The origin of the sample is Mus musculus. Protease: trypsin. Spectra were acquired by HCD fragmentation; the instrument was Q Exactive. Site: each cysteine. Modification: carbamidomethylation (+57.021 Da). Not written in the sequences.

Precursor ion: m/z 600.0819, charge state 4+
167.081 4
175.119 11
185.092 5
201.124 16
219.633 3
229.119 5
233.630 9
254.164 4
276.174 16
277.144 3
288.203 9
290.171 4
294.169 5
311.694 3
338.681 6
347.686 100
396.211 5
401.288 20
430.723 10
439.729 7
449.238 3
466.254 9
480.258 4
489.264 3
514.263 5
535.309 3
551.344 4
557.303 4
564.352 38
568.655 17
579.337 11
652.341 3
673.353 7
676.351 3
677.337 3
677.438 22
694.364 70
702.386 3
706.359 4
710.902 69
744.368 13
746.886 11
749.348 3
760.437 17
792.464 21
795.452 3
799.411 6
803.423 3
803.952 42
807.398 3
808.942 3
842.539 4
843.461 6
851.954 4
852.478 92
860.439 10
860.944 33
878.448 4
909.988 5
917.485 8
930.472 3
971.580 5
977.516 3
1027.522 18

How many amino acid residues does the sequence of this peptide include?
20 residues long.

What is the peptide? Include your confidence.
HRATLDPSVPRDFIDIYLLR - 99%

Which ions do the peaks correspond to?
  175.119 y1
  288.203 y2
  401.288 y3
  564.352 y4
  677.438 y5
  792.464 y6
  710.902 y11^2
  760.437 y12^2
  803.952 y13^2
  852.478 y14^2
  568.655 y14^3
  909.988 y15^2
  294.169 b2
  466.254 b4
  233.630 b4^2
  579.337 b5
  290.171 b5^2
  694.364 b6
  347.686 b6^2
  396.211 b7^2
  878.448 b8
  439.729 b8^2
  977.516 b9
  489.264 b9^2
  673.353 b12^2
  449.238 b12^3
  746.886 b13^2
  803.423 b14^2
  860.944 b15^2
  917.485 b16^2
  702.386 y11-NH3^2
  277.144 b2-NH3
  676.351 b6-H2O
  677.337 b6-NH3
  338.681 b6-H2O^2
  860.439 b8-H2O
  430.723 b8-H2O^2
  480.258 b9-H2O^2
  551.344 a5
  167.081 internal-PS-H2O
  185.092 internal-PS
  201.124 internal-LD-CO
  229.119 internal-LD
  254.164 internal-PR
  652.341 internal-PSVPRD
  744.368 internal-PRDFID

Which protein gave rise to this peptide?
Cytochrome P450 (Cyp2b10, G3X8Q9), residues 252 to 271.

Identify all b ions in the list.
b2, b4, b5, b6, b7, b8, b9, b12, b13, b14, b15 and b16.

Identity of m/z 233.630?
The annotation at m/z 233.630 is b4^2, which stands for the first 4 residues (HRAT), charge 2+.